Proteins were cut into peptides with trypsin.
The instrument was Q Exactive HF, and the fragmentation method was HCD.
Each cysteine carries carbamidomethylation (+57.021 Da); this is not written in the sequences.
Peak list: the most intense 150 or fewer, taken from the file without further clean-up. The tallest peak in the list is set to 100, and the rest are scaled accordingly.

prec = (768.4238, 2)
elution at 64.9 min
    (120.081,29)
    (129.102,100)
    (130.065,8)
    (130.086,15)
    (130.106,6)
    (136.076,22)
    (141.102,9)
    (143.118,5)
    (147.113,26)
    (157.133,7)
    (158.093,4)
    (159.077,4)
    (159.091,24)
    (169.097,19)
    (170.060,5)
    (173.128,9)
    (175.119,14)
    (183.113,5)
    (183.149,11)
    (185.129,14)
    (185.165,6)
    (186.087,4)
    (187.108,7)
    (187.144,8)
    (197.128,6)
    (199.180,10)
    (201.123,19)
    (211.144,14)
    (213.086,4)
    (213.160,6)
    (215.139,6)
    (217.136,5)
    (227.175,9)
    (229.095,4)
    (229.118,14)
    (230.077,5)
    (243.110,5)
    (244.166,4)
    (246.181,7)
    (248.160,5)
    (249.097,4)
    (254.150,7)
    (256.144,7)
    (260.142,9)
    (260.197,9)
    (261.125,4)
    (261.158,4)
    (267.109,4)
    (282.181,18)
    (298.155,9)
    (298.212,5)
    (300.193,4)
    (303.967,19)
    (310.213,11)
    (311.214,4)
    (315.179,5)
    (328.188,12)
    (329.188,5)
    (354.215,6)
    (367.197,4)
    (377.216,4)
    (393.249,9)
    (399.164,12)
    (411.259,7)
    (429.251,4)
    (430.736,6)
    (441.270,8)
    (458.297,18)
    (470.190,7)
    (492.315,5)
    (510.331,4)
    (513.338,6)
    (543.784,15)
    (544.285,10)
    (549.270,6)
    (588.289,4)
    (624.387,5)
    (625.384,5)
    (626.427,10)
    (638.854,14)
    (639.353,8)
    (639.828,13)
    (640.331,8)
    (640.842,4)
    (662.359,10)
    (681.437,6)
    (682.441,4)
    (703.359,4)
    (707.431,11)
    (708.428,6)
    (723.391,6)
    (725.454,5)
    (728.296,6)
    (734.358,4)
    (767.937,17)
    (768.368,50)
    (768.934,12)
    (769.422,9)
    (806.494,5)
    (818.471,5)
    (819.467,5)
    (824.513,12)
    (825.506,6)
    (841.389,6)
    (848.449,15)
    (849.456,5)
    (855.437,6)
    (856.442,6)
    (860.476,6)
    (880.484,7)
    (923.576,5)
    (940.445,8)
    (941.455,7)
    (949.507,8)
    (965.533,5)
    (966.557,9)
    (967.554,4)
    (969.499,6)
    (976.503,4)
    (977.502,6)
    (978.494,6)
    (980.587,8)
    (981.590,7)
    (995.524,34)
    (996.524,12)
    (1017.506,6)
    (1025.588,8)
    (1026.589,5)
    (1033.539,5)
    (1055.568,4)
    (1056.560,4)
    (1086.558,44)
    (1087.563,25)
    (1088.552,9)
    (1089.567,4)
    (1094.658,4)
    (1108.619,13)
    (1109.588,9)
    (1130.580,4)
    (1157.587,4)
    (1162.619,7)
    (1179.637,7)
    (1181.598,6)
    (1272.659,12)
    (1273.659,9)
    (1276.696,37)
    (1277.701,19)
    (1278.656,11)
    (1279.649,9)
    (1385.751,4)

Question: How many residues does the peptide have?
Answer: Number of residues: 13.

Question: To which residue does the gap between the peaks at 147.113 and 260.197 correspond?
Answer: The residue matching the gap of 113.084 is leucine or isoleucine (L/I), residue mass 113.084.

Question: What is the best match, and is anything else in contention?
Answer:
- MKPALFSVLCEIK [firm]

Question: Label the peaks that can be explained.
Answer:
mz,ion
120.081,imm(F)
129.102,y1-H2O+
130.086,y1-NH3+
130.106,y1-H2O+ isotope
147.113,y1+
260.142,b2+
260.197,y2+
282.181,internal PAL
300.193,internal SVL
429.251,internal PALF
549.270,y4+
638.854,y11++
639.353,y11++ isotope
662.359,y5+
848.449,y7+
849.456,y7+ isotope
977.502,y8-H2O+
995.524,y8+
996.524,y8+ isotope
1108.619,y9+
1130.580,b10-NH3+
1162.619,y10-NH3+
1179.637,y10+
1276.696,y11+
1277.701,y11+ isotope

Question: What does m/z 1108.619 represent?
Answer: At m/z 1108.619 the ion is y9+, which denotes the last 9 residues (LFSVLCEIK), charge 1+.

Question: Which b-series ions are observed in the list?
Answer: b2.

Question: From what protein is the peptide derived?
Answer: Pre-B-cell leukemia transcription factor 2 (PBX2, P40425), residues 83 to 95; it is shared, with other genes numbering 2.